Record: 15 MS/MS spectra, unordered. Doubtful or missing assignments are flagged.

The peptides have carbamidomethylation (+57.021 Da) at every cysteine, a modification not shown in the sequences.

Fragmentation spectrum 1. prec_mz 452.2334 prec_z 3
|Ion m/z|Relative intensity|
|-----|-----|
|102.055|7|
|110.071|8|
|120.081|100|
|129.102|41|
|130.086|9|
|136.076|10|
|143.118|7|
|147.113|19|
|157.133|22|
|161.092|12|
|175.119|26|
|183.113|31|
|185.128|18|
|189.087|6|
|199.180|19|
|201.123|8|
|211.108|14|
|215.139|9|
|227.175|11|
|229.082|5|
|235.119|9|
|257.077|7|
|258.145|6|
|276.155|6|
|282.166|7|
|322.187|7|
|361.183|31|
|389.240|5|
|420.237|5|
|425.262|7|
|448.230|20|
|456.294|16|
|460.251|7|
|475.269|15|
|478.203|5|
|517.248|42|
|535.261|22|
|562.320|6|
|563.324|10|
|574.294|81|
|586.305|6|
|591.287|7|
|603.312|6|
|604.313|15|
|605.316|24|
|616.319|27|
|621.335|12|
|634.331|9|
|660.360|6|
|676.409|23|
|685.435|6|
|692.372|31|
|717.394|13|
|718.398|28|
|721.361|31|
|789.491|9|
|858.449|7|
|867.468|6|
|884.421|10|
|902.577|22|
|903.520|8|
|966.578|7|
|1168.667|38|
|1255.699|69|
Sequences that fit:
  RM[+15.9949]RFNMTGIGR (confidence 80%)
Annotated peaks: 120.081 imm(F), 175.119 y_1, 276.155 a_2, 361.183 b_5 2+, 448.230 y_8 2+, 460.251 b_3, 591.287 y_10-NH3 2+, 616.319 y_6-H2O, 634.331 y_6, 721.361 b_5

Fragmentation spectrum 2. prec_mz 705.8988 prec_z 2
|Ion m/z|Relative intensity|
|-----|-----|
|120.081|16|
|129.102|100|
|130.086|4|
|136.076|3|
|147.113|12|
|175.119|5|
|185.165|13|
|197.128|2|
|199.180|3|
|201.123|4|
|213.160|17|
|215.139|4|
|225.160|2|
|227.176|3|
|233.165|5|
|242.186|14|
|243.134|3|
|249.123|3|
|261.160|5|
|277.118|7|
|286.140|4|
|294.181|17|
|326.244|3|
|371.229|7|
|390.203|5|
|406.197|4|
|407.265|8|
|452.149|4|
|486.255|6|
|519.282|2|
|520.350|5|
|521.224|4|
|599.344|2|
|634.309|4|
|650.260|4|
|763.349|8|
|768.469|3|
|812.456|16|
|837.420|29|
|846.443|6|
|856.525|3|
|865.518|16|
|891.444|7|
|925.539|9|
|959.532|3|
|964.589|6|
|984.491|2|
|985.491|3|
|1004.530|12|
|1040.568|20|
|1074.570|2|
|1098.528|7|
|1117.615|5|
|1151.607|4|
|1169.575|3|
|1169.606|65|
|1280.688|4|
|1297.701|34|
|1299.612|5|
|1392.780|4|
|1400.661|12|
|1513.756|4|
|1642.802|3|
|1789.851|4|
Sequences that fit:
  LKEDIYEIIFK (confidence 99%)
Elemental formula: C68H107N13O19; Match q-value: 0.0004
Annotated peaks: 120.081 imm(F), 129.102 y_1-H2O, 130.086 y_1-NH3, 136.076 imm(Y), 147.113 y_1, 199.180 internal II-CO, 215.139 internal EI-CO, 225.160 b_2-NH3, 227.176 internal II, 233.165 internal IF-CO, 242.186 b_2, 243.134 internal EI, 261.160 internal IF, 294.181 y_2, 371.229 b_3, 406.197 internal IYE, 407.265 y_3, 486.255 b_4, 519.282 internal IYEI, 520.350 y_4, 521.224 internal EDIY, 599.344 b_5, 812.456 y_6, 891.444 b_7, 925.539 y_7, 1004.530 b_8, 1040.568 y_8, 1117.615 b_9, 1151.607 y_9-H2O, 1169.606 y_9, 1280.688 y_10-NH3, 1297.701 y_10

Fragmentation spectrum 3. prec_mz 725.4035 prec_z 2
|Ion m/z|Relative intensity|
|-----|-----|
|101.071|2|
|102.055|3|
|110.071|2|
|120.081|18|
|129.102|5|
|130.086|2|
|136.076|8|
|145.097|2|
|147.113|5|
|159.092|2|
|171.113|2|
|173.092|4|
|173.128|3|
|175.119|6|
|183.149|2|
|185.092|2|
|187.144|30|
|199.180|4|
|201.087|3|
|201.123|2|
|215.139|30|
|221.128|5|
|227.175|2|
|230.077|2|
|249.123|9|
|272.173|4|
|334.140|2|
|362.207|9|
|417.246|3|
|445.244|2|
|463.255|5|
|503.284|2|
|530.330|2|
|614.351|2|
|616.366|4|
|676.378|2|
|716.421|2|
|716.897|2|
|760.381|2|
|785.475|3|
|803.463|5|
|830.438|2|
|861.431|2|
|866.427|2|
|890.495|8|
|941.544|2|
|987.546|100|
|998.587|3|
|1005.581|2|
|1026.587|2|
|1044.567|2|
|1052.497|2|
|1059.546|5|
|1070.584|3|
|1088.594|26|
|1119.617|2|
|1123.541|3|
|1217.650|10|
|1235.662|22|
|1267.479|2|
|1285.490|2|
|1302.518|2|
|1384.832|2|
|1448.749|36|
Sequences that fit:
  TLFTPSSSVLLER (confidence 99%)
Elemental formula: C65H108N16O21; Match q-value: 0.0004
Annotated peaks: 102.055 imm(E), 120.081 imm(F), 175.119 y_1, 185.092 internal PS, 187.144 a_2, 199.180 internal LL-CO, 215.139 b_2, 221.128 internal FT-CO, 227.175 internal LL, 249.123 internal FT, 362.207 b_3, 417.246 y_3, 445.244 b_4-H2O, 463.255 b_4, 530.330 y_4, 803.463 y_7, 890.495 y_8, 987.546 y_9, 1070.584 y_10-H2O, 1088.594 y_10, 1217.650 y_11-H2O, 1235.662 y_11

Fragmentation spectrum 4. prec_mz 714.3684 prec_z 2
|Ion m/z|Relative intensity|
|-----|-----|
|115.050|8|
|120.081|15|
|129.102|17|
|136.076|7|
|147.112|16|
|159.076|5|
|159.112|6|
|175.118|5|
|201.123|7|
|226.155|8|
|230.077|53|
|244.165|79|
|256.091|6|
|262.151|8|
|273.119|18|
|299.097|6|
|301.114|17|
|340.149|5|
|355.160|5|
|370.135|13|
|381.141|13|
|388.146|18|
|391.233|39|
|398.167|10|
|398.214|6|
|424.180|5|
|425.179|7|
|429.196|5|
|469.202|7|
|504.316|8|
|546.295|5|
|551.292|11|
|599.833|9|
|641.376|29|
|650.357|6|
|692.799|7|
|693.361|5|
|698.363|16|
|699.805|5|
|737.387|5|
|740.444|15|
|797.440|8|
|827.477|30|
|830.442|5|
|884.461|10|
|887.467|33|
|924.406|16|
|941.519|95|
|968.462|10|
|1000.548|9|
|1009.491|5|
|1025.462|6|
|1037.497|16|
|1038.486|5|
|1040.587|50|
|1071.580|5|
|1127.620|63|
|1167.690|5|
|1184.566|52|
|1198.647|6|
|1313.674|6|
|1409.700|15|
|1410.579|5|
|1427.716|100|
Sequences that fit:
  GGDASVNSVHLFPK (confidence 99%)
Elemental formula: C63H98N18O20; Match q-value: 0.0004
Annotated peaks: 115.050 b_2, 120.081 imm(F), 129.102 y_1-H2O, 147.112 y_1, 159.076 internal AS, 226.155 y_2-H2O, 230.077 b_3, 244.165 y_2, 273.119 a_4, 301.114 b_4, 370.135 b_5-H2O, 388.146 b_5, 391.233 y_3, 469.202 b_6-H2O, 504.316 y_4, 599.833 y_11 2+, 641.376 y_5, 740.444 y_6, 827.477 y_7, 941.519 y_8, 1037.497 b_11, 1040.587 y_9, 1127.620 y_10, 1184.566 b_12, 1198.647 y_11, 1313.674 y_12

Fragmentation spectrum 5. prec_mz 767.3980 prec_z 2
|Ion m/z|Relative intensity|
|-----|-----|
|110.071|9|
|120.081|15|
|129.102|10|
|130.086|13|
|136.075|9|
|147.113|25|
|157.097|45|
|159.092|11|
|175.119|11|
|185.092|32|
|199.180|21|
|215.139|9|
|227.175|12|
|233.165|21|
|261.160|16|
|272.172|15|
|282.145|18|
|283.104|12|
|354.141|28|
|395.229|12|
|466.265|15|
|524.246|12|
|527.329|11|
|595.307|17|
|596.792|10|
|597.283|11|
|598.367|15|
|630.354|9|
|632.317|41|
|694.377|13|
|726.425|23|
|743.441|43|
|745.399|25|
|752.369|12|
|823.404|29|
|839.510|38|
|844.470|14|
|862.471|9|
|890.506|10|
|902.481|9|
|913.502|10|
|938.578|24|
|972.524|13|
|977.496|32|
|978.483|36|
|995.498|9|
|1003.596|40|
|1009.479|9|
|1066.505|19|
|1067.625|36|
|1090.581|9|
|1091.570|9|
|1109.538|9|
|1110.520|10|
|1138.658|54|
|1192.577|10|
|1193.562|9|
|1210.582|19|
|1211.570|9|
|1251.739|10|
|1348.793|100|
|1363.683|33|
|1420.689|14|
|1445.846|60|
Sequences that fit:
  LGPFM[+15.9949]QVLPICSR (confidence 90%)
Elemental formula: C68H112N18O18S2; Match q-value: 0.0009
Annotated peaks: 120.081 imm(F), 175.119 y_1, 632.317 y_5, 745.399 y_6, 844.470 y_7, 902.481 b_8, 972.524 y_8, 1363.683 y_11, 1420.689 y_12

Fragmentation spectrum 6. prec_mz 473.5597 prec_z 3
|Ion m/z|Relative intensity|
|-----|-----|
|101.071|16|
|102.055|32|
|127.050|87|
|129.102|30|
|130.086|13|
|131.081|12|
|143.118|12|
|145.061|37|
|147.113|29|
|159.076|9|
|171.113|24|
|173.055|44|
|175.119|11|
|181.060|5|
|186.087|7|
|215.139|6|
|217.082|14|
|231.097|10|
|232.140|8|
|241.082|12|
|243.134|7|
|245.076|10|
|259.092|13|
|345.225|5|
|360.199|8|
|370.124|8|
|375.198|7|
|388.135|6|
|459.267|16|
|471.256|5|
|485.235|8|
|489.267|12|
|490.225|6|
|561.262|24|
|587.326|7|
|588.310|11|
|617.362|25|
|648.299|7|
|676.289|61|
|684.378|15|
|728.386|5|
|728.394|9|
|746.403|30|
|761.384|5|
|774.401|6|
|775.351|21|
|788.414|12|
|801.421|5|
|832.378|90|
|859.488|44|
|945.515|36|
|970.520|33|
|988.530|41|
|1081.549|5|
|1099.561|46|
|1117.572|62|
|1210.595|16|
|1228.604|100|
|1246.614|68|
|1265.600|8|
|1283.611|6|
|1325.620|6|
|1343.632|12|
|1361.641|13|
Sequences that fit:
  GDEEELEKENVK (confidence 99%)
Elemental formula: C58H95N15O26; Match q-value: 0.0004
Annotated peaks: 102.055 imm(E), 129.102 y_1-H2O, 130.086 y_1-NH3, 145.061 a_2, 147.113 y_1, 173.055 b_2, 215.139 internal EL-CO, 217.082 internal DE-CO, 231.097 internal EE-CO, 241.082 internal EE-H2O, 243.134 internal EL, 245.076 internal DE, 259.092 internal EE, 370.124 internal EEE-H2O, 388.135 internal EEE, 471.256 y_4-H2O, 489.267 y_4, 617.362 y_5, 728.394 y_6-H2O, 746.403 y_6, 859.488 y_7, 970.520 y_8-H2O, 988.530 y_8, 1099.561 y_9-H2O, 1117.572 y_9, 1228.604 y_10-H2O, 1246.614 y_10, 1343.632 y_11-H2O, 1361.641 y_11

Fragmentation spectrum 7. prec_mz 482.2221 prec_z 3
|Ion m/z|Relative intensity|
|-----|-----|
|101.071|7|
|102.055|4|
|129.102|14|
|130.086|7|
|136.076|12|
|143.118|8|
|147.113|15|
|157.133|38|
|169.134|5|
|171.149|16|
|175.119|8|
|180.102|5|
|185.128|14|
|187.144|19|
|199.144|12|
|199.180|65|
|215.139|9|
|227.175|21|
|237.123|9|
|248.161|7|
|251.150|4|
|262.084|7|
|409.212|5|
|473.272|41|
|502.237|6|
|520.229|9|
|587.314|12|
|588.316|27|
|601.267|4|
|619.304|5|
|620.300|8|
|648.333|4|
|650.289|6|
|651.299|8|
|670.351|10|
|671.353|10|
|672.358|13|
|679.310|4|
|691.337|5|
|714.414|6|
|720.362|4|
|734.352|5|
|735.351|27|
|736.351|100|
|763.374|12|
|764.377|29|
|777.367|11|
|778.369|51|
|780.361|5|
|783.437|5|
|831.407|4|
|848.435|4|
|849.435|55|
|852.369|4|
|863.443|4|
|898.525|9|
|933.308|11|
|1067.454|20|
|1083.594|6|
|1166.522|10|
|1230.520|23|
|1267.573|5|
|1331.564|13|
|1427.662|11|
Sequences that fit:
  LTYSQNHYM[+15.9949]SGK (confidence 90%)
Elemental formula: C62H93N17O21S; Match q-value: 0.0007
Annotated peaks: 101.071 imm(Q), 129.102 y_1-H2O, 130.086 y_1-NH3, 136.076 imm(Y), 147.113 y_1, 187.144 a_2, 215.139 b_2, 601.267 y_5, 852.369 y_7, 1067.454 y_9, 1166.522 y_10-CH4SO, 1230.520 y_10, 1267.573 y_11-CH4SO, 1331.564 y_11

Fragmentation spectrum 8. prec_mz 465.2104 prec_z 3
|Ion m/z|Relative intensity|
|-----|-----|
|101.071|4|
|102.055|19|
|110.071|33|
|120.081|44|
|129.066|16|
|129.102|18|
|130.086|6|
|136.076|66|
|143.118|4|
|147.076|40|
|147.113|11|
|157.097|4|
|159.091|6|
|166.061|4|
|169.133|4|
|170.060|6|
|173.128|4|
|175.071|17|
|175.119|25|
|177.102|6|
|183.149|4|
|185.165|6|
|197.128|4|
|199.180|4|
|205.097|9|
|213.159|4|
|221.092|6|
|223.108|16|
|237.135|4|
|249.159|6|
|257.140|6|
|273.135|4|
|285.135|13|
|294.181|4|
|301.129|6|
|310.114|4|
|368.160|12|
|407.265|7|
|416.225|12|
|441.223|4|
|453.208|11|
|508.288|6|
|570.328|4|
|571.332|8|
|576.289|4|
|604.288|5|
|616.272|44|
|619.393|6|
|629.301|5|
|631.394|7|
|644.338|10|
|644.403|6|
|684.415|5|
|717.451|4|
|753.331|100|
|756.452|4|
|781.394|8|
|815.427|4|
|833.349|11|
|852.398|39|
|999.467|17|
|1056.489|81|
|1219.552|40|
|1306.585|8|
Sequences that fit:
  SSYGFVHYYDR (confidence 99%)
Elemental formula: C65H84N16O19; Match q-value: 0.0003
Annotated peaks: 110.071 imm(H), 120.081 imm(F), 136.076 imm(Y), 147.076 a_2, 175.071 b_2, 175.119 y_1, 177.102 internal GF-CO, 205.097 internal GF, 221.092 internal YG, 237.135 internal VH, 273.135 internal HY-CO, 301.129 internal HY, 368.160 y_5-H2O 2+, 441.223 internal GFVH, 453.208 y_3, 616.272 y_4, 753.331 y_5, 852.398 y_6, 999.467 y_7, 1056.489 y_8, 1219.552 y_9, 1306.585 y_10

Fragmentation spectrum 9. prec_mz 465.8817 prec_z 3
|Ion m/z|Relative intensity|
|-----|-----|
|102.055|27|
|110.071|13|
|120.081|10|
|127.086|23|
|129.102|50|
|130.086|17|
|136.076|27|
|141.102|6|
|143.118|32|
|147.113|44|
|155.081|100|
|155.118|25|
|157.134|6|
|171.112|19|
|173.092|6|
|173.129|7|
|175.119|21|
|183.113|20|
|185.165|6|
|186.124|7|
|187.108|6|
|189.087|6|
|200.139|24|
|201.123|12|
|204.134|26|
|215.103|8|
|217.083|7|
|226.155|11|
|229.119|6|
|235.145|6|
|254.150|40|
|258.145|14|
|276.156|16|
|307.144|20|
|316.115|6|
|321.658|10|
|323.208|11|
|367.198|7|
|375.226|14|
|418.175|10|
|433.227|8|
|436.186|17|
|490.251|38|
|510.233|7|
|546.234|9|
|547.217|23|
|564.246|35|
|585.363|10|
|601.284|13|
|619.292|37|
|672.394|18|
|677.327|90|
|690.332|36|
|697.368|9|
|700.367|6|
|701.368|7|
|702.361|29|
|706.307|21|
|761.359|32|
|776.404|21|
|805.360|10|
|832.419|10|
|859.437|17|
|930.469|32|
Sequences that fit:
  M[+15.9949]KVDTDAEDVEK (confidence 99%)
Elemental formula: C56H94N14O25S; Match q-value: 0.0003
Annotated peaks: 102.055 imm(E), 129.102 y_1-H2O, 130.086 y_1-NH3, 147.113 y_1, 258.145 y_2-H2O, 276.156 y_2, 316.115 internal DAE, 375.226 y_3, 490.251 y_4, 601.284 y_5-H2O, 619.292 y_5, 690.332 y_6, 706.307 b_6, 805.360 y_7

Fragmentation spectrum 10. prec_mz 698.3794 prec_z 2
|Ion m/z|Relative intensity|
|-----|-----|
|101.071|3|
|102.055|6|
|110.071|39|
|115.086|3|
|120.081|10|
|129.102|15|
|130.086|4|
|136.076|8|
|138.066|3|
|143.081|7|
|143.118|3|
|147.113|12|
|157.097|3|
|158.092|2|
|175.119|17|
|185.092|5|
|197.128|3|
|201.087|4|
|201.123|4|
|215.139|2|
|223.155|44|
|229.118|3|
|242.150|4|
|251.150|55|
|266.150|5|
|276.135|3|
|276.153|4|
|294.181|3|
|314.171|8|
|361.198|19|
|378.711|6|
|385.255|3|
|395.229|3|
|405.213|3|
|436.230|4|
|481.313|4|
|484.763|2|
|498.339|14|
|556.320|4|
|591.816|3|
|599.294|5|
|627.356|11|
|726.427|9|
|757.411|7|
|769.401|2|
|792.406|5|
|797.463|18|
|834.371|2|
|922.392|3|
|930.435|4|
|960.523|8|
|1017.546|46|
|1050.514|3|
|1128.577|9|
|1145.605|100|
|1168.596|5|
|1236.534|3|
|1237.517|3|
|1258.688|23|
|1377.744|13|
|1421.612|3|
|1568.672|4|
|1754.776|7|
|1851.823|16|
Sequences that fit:
  HLQGYAVAGNPLR (confidence 99%)
Elemental formula: C62H98N20O17; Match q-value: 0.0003
Annotated peaks: 101.071 imm(Q), 110.071 imm(H), 136.076 imm(Y), 158.092 y_1-NH3, 175.119 y_1, 223.155 a_2, 242.150 internal LQ, 251.150 b_2, 361.198 b_3-H2O, 385.255 y_3, 405.213 internal YAVA, 436.230 b_4, 556.320 y_5, 599.294 b_5, 627.356 y_6, 726.427 y_7, 769.401 b_7, 797.463 y_8, 960.523 y_9, 1017.546 y_10, 1128.577 y_11-NH3, 1145.605 y_11, 1258.688 y_12

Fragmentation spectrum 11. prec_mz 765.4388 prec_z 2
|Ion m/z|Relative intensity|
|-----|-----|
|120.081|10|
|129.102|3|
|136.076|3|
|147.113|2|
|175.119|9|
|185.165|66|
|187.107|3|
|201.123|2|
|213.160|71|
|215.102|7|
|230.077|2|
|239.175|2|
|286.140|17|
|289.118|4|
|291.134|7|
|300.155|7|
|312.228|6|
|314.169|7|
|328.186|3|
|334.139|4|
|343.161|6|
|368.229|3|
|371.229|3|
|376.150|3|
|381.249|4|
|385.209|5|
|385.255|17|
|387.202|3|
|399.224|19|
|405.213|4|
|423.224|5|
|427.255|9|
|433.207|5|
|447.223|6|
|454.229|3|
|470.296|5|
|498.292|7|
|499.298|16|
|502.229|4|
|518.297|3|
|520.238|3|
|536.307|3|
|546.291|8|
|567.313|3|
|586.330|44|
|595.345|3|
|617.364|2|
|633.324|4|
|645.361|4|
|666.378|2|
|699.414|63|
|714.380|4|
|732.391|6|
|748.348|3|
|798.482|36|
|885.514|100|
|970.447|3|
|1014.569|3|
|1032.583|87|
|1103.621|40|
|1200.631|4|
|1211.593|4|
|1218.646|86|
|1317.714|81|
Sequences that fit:
  LVVDAFSVLSNPLR (confidence 99%)
Elemental formula: C70H116N18O20; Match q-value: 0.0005
Annotated peaks: 120.081 imm(F), 175.119 y_1, 185.165 a_2, 187.107 internal SV, 201.123 internal LS, 213.160 b_2, 215.102 internal VD, 286.140 internal VDA, 312.228 b_3, 314.169 internal VVD, 334.139 internal DAF, 368.229 y_3-NH3, 385.209 internal VVDA, 385.255 y_3, 405.213 internal AFSV, 427.255 b_4, 433.207 internal VDAF, 470.296 a_5, 498.292 b_5, 499.298 y_4, 586.330 y_5, 617.364 a_6, 645.361 b_6, 699.414 y_6, 714.380 b_7-H2O, 732.391 b_7, 798.482 y_7, 885.514 y_8, 1014.569 y_9-H2O, 1032.583 y_9, 1103.621 y_10, 1200.631 y_11-H2O, 1218.646 y_11, 1317.714 y_12

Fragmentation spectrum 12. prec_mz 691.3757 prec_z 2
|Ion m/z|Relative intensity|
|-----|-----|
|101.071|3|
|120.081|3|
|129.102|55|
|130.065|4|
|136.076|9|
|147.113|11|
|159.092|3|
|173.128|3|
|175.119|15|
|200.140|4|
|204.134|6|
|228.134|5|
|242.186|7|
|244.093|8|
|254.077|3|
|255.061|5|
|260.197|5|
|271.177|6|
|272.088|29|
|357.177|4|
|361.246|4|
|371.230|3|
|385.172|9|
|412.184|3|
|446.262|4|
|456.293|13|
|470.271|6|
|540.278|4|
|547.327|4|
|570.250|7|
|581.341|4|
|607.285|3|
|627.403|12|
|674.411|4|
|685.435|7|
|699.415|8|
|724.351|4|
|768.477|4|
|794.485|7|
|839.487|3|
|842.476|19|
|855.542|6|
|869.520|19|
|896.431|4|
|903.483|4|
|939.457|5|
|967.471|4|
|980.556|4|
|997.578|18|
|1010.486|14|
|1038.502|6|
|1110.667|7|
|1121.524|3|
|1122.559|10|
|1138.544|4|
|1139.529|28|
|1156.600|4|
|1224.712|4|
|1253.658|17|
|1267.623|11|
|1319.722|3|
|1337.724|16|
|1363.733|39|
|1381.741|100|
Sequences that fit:
  KPNAEPPTWTLK (confidence 90%)
Elemental formula: C64H100N16O18; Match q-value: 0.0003
Annotated peaks: 129.102 y_1-H2O, 147.113 y_1, 159.092 imm(W), 242.186 y_2-H2O, 260.197 y_2, 361.246 y_3, 540.278 b_5, 547.327 y_4, 842.476 y_7, 1122.559 b_10, 1156.600 y_10, 1253.658 y_11, 1381.741 precursor

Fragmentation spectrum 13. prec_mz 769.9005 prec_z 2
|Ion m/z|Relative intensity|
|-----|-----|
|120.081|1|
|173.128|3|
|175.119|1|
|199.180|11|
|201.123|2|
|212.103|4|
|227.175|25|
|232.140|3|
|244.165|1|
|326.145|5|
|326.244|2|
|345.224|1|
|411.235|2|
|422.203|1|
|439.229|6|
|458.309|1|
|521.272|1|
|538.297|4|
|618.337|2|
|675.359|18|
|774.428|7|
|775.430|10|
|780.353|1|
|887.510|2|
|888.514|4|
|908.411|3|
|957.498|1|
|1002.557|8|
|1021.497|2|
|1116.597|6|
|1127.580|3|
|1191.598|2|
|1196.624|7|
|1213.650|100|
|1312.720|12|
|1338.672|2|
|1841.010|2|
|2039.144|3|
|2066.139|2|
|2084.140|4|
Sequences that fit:
  TVFGLLQM[+15.9949]IESER (confidence 90%)
Elemental formula: C67H111N17O22S; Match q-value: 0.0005
Annotated peaks: 120.081 imm(F), 173.128 a_2, 175.119 y_1, 201.123 b_2, 780.353 y_6, 908.411 y_7, 957.498 y_8-CH4SO, 1021.497 y_8, 1191.598 y_10, 1338.672 y_11

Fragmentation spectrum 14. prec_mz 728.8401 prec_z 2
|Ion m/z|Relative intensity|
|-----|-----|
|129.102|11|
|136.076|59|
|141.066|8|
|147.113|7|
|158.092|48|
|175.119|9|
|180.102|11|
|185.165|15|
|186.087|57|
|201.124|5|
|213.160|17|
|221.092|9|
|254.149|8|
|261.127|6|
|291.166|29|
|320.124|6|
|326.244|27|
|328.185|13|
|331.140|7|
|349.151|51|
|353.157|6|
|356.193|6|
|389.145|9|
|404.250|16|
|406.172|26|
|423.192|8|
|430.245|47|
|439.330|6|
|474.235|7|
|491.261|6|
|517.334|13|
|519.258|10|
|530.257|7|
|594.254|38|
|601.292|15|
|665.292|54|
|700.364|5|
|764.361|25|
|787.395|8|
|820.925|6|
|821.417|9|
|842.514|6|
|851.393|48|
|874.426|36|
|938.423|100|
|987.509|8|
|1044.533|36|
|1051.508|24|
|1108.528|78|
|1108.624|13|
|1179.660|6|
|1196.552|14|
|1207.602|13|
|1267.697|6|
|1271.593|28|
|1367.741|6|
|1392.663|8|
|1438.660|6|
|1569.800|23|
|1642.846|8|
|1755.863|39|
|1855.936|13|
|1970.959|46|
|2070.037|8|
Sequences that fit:
  NAYGLSSVAGNM[+15.9949]EK (confidence 99%)
Elemental formula: C60H97N17O23S; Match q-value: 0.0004
Annotated peaks: 129.102 y_1-H2O, 136.076 imm(Y), 147.113 y_1, 158.092 a_2, 186.087 b_2, 201.124 internal LS, 221.092 internal YG, 331.140 b_3-H2O, 349.151 b_3, 389.145 b_4-NH3, 406.172 b_4, 423.192 y_3, 491.261 a_5, 519.258 b_5, 530.257 y_5-CH4SO, 594.254 y_5, 601.292 y_6-CH4SO, 665.292 y_6, 700.364 y_7-CH4SO, 764.361 y_7, 787.395 y_8-CH4SO, 851.393 y_8, 874.426 y_9-CH4SO, 938.423 y_9, 987.509 y_10-CH4SO, 1044.533 y_11-CH4SO, 1051.508 y_10, 1108.528 y_11, 1207.602 y_12-CH4SO, 1271.593 y_12

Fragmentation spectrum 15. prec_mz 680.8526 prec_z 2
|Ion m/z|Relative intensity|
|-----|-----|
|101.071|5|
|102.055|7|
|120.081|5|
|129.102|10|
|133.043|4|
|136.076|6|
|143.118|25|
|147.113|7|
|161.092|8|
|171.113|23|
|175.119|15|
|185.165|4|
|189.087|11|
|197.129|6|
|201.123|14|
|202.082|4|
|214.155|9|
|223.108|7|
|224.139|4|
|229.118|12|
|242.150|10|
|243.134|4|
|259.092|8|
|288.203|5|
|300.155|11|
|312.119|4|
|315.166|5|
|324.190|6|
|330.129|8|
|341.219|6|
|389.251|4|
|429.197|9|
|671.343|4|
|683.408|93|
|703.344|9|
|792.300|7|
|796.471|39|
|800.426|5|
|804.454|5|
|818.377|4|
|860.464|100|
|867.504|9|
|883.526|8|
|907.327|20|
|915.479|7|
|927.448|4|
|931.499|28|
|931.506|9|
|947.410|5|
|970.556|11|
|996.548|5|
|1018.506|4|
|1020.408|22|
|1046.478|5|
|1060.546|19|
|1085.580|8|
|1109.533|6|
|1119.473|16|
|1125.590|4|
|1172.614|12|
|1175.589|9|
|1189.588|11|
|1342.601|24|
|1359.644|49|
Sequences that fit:
  TSSDSSLPPISAAK (confidence 90%)
Elemental formula: C57H97N15O23; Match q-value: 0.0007
Annotated peaks: 129.102 y_1-H2O, 147.113 y_1, 161.092 a_2, 189.087 b_2, 201.123 y_2-NH3, 683.408 y_7, 883.526 y_9, 970.556 y_10, 1085.580 y_11, 1172.614 y_12

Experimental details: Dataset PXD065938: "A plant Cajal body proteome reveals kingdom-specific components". The biological material was derived from Nicotiana benthamiana. The study isolates plant Cajal bodies from Nicotiana benthamiana leaves by fluorescence-activated nuclei and particle sorting of coilin-GFP-labelled particles and profiles them by label-free proteomics against nuclear input and negative-control samples. TurboID proximity labelling with Cajal body proteins as baits, against free TurboID, complements the isolated proteome. The deposited runs are search-engine peak list partitions, each pooling spectra from all samples of one experiment. Proteolysis: trypsin. Processing: isotope clusters collapsed and converted to charge 1; other peaks left as measured.